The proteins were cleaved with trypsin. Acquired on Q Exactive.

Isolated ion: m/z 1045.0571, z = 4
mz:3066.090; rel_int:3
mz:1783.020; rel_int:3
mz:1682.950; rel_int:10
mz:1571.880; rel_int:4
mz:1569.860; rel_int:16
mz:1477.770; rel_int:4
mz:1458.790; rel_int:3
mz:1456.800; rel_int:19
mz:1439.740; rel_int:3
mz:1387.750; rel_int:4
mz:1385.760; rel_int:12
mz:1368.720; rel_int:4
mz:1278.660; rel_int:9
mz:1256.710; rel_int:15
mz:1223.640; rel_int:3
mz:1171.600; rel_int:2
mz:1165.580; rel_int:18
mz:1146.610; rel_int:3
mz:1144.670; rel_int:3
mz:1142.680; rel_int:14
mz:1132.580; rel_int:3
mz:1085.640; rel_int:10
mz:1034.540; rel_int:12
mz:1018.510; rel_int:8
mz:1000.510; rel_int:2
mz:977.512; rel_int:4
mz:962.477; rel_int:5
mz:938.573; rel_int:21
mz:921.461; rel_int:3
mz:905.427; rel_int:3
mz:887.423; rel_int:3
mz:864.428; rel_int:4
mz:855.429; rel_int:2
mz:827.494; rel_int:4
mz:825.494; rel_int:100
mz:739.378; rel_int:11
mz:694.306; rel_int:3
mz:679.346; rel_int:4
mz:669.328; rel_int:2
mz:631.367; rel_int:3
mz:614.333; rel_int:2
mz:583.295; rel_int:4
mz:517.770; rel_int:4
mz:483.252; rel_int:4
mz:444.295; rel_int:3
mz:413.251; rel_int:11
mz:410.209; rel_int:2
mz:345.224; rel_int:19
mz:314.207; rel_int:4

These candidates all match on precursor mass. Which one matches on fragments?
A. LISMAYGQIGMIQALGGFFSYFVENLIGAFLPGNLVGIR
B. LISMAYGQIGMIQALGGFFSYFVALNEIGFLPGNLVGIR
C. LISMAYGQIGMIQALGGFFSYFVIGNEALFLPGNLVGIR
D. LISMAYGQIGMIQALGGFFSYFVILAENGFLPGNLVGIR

Option D.

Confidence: 0.99
Assigned peaks: b3 at 314.207; y3 at 345.224; internal-YFV at 410.209; y8++ at 413.251; y4 at 444.295; b6 at 679.346; y8 at 825.494; b8 at 864.428; y9 at 938.573; b9 at 977.512; b10 at 1034.540; y10 at 1085.640; y11 at 1142.680; b11 at 1165.580; y12 at 1256.710; b12 at 1278.660; y13-NH3 at 1368.720; y13 at 1385.760; y14-NH3 at 1439.740; y14 at 1456.800; b14 at 1477.770; y15 at 1569.860; y16 at 1682.950